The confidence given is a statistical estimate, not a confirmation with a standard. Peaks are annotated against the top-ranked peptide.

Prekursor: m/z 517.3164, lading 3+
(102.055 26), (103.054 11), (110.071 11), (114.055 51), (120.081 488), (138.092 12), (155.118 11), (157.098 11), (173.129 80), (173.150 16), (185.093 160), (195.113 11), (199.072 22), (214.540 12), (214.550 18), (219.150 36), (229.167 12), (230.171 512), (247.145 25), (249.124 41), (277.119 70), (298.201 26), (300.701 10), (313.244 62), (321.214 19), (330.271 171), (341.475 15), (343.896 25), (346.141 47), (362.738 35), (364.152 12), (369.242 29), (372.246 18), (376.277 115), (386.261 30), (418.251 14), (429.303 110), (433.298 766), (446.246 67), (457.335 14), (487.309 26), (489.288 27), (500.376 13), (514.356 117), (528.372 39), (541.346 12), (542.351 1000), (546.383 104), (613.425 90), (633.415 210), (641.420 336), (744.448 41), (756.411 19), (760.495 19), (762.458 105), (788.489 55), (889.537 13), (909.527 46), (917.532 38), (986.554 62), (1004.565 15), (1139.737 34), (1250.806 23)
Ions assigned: 542.351 is b3+, 433.298 is y2+, 230.171 is tag ion, 120.081 is imm(F), 641.420 is b4+, 633.415 is y4+, 185.093 is b2+, 514.356 is a3+, 376.277 is y1+, 429.303 is int. AK[+229.1629], 762.458 is y5+, 546.383 is y3+, 613.425 is a4+, 277.119 is int. FE, 986.554 is b7-H2O+, 788.489 is b5+, 114.055 is b1+, 346.141 is int. FES-H2O, 909.527 is y6+, 249.124 is int. FE-CO, 744.448 is y5-H2O+, 528.372 is y3-H2O+, 917.532 is b6+, 219.150 is int. VF-CO, 102.055 is imm(E), 247.145 is int. VF, 760.495 is a5+, 321.214 is b4++, 1004.565 is b7+, 457.335 is int. K[+229.1629]V, 889.537 is a6+, 364.152 is int. FES, 157.098 is a2+
Peptide: [+42.0106]-AAK[+229.1629]VFESIGK[+229.1629]
Confidence: 99%
Alternatives: none in contention
Elemental formula: C66[13C]8H122N14[15N]2O19 | Calculated mass: 1548.9281 Da | Mass error: -0.5 ppm | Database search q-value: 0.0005 | From protein: Prohibitin 1 (PHB1, P35232) | Stretches of unproven order: none

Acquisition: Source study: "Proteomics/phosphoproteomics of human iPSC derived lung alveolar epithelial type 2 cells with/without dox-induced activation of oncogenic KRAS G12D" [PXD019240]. Sample source (organism): Homo sapiens. The sample: strain: iPSC line with NKX2-1 GFP and SFTPC tdTomato reporters; material: iPSC-derived alveolar epithelial type 2 cells; genotype: doxycycline-inducible KRAS G12D in AAVS1; extract: whole proteome; tmt mix: doxycycline vs vehicle. Proteolytic enzyme: trypsin. The instrument used was Q Exactive HF-X. Fragment m/z values are singly charged equivalents where a charge could be assigned, and as recorded otherwise.